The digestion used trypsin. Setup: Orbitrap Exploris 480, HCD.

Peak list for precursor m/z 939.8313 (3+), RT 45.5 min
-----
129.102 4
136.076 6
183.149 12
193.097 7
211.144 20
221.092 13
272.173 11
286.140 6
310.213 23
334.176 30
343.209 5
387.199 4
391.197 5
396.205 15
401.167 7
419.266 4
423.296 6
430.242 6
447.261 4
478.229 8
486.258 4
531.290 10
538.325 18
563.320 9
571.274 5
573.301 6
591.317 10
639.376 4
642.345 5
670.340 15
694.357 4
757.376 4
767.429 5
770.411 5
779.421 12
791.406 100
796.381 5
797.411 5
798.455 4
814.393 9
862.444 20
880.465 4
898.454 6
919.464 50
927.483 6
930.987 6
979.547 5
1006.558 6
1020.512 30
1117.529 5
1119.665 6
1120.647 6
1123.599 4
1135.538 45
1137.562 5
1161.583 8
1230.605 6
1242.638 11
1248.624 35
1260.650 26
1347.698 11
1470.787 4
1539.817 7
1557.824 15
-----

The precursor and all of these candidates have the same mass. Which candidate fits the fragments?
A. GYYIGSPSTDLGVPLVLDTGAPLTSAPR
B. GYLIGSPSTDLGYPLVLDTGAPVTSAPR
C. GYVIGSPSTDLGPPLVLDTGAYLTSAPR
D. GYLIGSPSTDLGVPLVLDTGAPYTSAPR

Candidate D, GYLIGSPSTDLGVPLVLDTGAPYTSAPR. The matched b and y ions number 5 for A, 12 for B, 6 for C and 22 for D.

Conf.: confident, 99%
Identified fragments:
- 272.173: y(2)
- 343.209: y(3)
- 430.242: y(4)
- 531.290: y(5)
- 694.357: y(6)
- 791.406: y(7)
- 396.205: y(7)^2
- 862.444: y(8)
- 919.464: y(9)
- 1020.512: y(10)
- 1135.538: y(11)
- 1248.624: y(12)
- 1347.698: y(13)
- 1557.824: y(15)
- 779.421: y(15)^2
- 221.092: b(2)
- 334.176: b(3)
- 447.261: b(4)
- 591.317: b(6)
- 1161.583: b(12)
- 1260.650: b(13)
- 1470.787: b(15)
- 387.199: y(7)-H2O^2
- 1117.529: y(11)-H2O
- 1230.605: y(12)-H2O
- 1539.817: y(15)-H2O
- 770.411: y(15)-H2O^2
- 573.301: b(6)-H2O
- 193.097: a(2)
- 419.266: a(4)
- 563.320: a(6)
- 183.149: PL-CO internal
- 211.144: PL internal
- 286.140: PST internal
- 310.213: VPL internal
- 401.167: PSTD internal
- 423.296: PLVL internal
- 538.325: PLVLD internal
- 571.274: PSTDLG internal
- 639.376: PLVLDT internal
- 136.076: imm(Y)